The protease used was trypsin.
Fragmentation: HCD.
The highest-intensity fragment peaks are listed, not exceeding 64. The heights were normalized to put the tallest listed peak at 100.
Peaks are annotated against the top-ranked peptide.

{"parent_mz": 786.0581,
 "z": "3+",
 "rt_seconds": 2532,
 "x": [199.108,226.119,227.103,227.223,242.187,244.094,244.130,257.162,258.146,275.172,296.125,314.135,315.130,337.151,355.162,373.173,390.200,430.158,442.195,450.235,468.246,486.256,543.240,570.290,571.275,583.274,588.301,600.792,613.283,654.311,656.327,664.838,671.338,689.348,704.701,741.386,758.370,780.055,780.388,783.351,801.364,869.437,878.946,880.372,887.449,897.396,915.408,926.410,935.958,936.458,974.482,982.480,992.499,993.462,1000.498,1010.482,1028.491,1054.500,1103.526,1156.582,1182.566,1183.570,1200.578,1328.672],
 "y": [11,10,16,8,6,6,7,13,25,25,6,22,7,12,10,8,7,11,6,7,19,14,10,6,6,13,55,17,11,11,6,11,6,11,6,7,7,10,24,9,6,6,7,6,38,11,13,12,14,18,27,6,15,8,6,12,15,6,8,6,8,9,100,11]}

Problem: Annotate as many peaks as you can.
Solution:
- 275.17: y2 +QK
- 390.20: y3 +D
- 588.30: y5 +PT
- 689.35: y6 +T
- 887.45: y8 +PT
- 974.48: y9 +S
- 1103.53: y10 +E
- 1200.58: y11 +P
- 600.79: y11++
- 1328.67: y12 +K
- 664.84: y12++
- 935.96: y17++
- 992.50: y18++ +L
- 704.70: y19+++ +K
- 373.17: b3 +EDK
- 486.26: b4 +L
- 801.36: b7 +DAE
- 915.41: b8 +N
- 1028.49: b9 +I
- 1156.58: b10 +K
- 257.16: y2-H2O
- 258.15: y2-NH3
- 570.29: y5-H2O
- 571.28: y5-NH3
- 671.34: y6-H2O
- 869.44: y8-H2O
- 1182.57: y11-H2O
- 656.33: y12-NH3++
- 355.16: b3-H2O
- 468.25: b4-H2O
- 583.27: b5-H2O
- 654.31: b6-H2O
- 783.35: b7-H2O
- 897.40: b8-H2O
- 1010.48: b9-H2O
- 1000.50: a9
- 780.06: prec-H2O+++
- 780.39: prec-NH3+++
- 199.11: PT internal
- 227.10: PE internal
- 242.19: KL internal
- 244.09: EN internal
- 244.13: DK internal
- 296.13: PES-H2O internal
- 314.14: PES internal
- 315.13: AEN internal
- 430.16: DAEN internal
- 442.20: PTDQ internal
- 613.28: PESPTT internal
- 936.46: y17++ isotope
- 1183.57: y11-H2O isotope

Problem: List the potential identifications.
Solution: EDKLDAENIKPESPTTPTDQK (0.99)